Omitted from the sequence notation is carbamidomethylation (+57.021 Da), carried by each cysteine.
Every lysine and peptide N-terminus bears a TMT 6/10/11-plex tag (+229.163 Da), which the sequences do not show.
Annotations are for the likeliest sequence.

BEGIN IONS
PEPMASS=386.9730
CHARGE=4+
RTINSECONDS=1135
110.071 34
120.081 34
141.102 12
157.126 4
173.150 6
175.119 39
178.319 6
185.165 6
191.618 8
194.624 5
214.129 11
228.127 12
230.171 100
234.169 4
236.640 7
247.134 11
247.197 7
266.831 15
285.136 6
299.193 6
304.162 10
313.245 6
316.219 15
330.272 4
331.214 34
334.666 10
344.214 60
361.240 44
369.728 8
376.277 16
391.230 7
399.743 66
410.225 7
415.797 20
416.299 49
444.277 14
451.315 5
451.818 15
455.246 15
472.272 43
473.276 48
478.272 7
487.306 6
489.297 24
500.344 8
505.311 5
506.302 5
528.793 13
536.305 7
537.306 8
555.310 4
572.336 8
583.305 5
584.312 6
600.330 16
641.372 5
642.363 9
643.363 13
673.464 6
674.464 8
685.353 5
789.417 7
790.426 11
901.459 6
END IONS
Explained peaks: 110.071 is imm(H); 120.081 is imm(F); 175.119 is y1; 230.171 is intact tag; 266.831 is y4+++; 285.136 is internal FH; 304.162 is y2; 316.219 is a1; 331.214 is y3++; 344.214 is b1; 391.230 is y4-NH3++; 399.743 is y4++; 444.277 is a2; 455.246 is b2-NH3; 472.272 is b2; 473.276 is y5++; 487.306 is internal KE; 528.793 is y6-NH3++; 537.306 is y6++; 572.336 is a3; 583.305 is b3-NH3; 600.330 is b3
Top hit: NQQFHKER - 0.99
PTMs: only the fixed ones; Mass error: +0.3 ppm; Explained intensity: 58%; Backbone bonds with an ion: 7 of 7; Source protein: Non-POU domain-containing octamer-binding protein (NONO, Q15233); Position in protein: 244-251; Protein's organism: Homo sapiens; Neutral mass: 1543.863 Da

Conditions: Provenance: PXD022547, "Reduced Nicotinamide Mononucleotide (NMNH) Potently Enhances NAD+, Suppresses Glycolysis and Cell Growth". This sample is of Homo sapiens origin. Recorded for this sample: material: cultured cells. Proteins were proteolysed with trypsin. MS2 spectra: HCD, acquired on Orbitrap Fusion Lumos.